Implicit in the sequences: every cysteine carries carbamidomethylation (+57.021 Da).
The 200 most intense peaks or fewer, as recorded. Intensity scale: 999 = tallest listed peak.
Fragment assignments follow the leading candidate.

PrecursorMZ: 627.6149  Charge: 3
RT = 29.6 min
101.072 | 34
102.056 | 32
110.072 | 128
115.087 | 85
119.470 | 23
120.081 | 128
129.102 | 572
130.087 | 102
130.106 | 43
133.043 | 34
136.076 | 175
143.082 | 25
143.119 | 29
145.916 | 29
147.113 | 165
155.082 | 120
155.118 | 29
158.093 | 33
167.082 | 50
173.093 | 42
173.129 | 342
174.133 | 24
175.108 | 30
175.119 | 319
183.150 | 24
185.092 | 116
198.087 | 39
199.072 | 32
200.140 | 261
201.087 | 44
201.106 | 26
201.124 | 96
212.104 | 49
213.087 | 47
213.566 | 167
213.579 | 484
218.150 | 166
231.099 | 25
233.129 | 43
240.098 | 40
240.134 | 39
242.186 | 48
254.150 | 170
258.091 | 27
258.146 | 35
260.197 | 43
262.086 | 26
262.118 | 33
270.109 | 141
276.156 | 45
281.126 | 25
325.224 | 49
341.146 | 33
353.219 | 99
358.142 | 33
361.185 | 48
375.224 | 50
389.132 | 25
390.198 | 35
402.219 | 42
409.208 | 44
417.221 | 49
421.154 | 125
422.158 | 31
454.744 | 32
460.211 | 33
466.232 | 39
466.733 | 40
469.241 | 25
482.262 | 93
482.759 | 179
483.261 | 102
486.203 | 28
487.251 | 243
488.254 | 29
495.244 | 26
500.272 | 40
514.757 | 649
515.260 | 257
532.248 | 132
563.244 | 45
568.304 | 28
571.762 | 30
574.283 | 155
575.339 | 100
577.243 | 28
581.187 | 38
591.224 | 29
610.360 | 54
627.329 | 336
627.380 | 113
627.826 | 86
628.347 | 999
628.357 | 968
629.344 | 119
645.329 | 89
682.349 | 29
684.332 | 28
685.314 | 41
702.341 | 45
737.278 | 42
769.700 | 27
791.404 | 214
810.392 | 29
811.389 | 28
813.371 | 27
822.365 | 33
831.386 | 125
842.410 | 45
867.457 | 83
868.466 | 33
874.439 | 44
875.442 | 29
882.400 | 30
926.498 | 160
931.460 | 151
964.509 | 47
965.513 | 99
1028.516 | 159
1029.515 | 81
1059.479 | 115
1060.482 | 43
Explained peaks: y1 +K = 147.11, y2 +A = 218.15, y4 +GD = 390.20, y5 +P = 487.25, y6 +S = 574.28, y7 +Q = 702.34, y8 +E = 831.39, y10 +PM = 1059.48, b2 +LK = 242.19, b3 +C = 402.22, b6 +PYC = 822.37, b7^2+ +P = 460.21, y1-18 = 129.10, y1-17 = 130.09, y2-18 = 200.14, y2-17 = 201.12, y5-18 = 469.24, y7-18 = 684.33, y7-17 = 685.31, y8-18 = 813.37, immonium Q = 101.07, immonium E = 102.06, immonium C(cam) = 133.04, immonium Y = 136.08, y1-18 M+1 = 130.11, y5 M+1 = 488.25, y10 M+1 = 1060.48
Peptide matches:
* LKCPYCPMEQSPGDAK - secure
Modified residues: only the fixed ones
Chemical formula: C79H125N21O26S3
Calculated monoisotopic mass: 1879.8267 Da
Mass error: -2.0 ppm
Bond coverage: 11 of 15
Taxon: Homo sapiens
Precursor neutral mass: 1879.823 Da
Stretches of unproven order: L1-K2, P4-C6, G13-D14

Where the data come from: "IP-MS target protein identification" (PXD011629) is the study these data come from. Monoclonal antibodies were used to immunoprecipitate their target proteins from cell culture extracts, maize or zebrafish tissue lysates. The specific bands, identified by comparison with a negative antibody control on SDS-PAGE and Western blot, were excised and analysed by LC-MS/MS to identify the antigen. Recorded for this sample: material: SDS-PAGE gel band of immunoprecipitate; treatment: immunoprecipitation with monoclonal antibody; extract: antibody pull-down, in-gel digest. Protease for the digest: trypsin. Ions fragmented via HCD.